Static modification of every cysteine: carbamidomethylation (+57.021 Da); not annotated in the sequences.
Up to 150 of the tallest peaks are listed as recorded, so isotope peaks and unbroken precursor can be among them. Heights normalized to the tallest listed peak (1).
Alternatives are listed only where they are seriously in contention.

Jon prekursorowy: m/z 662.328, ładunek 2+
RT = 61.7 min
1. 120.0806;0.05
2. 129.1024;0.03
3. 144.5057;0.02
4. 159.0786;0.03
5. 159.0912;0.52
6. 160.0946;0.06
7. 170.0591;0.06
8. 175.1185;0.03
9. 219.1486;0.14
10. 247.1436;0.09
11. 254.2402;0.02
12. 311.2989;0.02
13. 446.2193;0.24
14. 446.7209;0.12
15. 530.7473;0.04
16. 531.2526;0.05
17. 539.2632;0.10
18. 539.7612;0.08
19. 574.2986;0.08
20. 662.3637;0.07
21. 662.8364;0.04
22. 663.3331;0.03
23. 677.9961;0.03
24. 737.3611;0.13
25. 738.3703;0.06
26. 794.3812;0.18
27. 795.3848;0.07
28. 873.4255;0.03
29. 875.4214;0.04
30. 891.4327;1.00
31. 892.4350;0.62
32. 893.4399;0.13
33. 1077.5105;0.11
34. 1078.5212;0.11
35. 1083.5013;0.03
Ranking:
* FVWPGYGENVR - very strong, 99%
Calculated monoisotopic mass: 1322.6408 Da
Intensity explained: 90%
Protein match: Phosphoenolpyruvate carboxykinase [GTP] (pckG, A0A0D8FW99)
Location: 492-502
Fragment annotation: Imm-F at 120.0806 | Imm-W at 159.0912 | Imm-W iso1 at 160.0946 | y1 at 175.1185 | a2 at 219.1486 | b2 at 247.1436 | y8^2 at 446.2193 | y8^2 iso1 at 446.7209 | y9-17^2 at 530.7473 | y9-17^2 iso1 at 531.2526 | y9^2 at 539.2632 | y9^2 iso1 at 539.7612 | y5 at 574.2986 | y6 at 737.3611 | y6 iso1 at 738.3703 | y7 at 794.3812 | y7 iso1 at 795.3848 | y8-18 at 873.4255 | y8 at 891.4327 | y8 iso1 at 892.4350 | y8 iso2 at 893.4399 | y9 at 1077.5105 | y9 iso1 at 1078.5212

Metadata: The sample comes from Ferrimicrobium acidiphilum DSM 19497. Sample conditions: strain: DSM 19497; material: cells. The peptides come from proteins digested with trypsin. Spectra were acquired by HCD fragmentation; the instrument was Orbitrap Fusion.